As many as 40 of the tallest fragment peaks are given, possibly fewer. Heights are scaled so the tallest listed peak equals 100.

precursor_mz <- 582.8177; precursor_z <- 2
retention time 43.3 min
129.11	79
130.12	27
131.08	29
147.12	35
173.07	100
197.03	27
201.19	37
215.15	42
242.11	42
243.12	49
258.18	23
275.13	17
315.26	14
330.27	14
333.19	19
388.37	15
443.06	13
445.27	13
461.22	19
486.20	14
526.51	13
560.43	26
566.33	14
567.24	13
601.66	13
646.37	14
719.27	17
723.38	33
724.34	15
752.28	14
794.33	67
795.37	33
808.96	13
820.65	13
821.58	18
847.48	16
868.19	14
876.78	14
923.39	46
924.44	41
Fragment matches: y1+ at 147.12 | y3+ at 333.19 | y4+ at 461.22 | y5+ at 560.43 | y6+ at 723.38 | y7+ at 794.33 | y8+ at 923.39 | b3+ at 242.11 | y3-H2O+ at 315.26 | b2+ or y1-H2O+ at 129.11 | y6+ isotope at 724.34 | y7+ isotope at 795.37
Candidate: GALEAYVQSVK
Estimated probability: 0.99
Modifications: none; Formula: C52H85N13O17; Calculated monoisotopic mass: 1163.6186 Da; Explained intensity: 40%; Protein match: Conserved oligomeric Golgi complex subunit 5 (cog5.L, A0A1L8GZ62); Species: Xenopus laevis; Neutral mass: 1163.621 Da; Stretches of unproven order: G1-L3, S9-V10

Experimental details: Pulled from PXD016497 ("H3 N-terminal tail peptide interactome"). The sample was prepared from Xenopus laevis. Recorded for this sample: material: egg extract; extract: biotinylated H3.3 N-terminal tail peptide pull-down, streptavidin beads. The digestion used trypsin. Instrument used: Orbitrap Fusion. Fragmentation used: HCD. Fragments were measured at unit resolution, so match them within 0.5 m/z.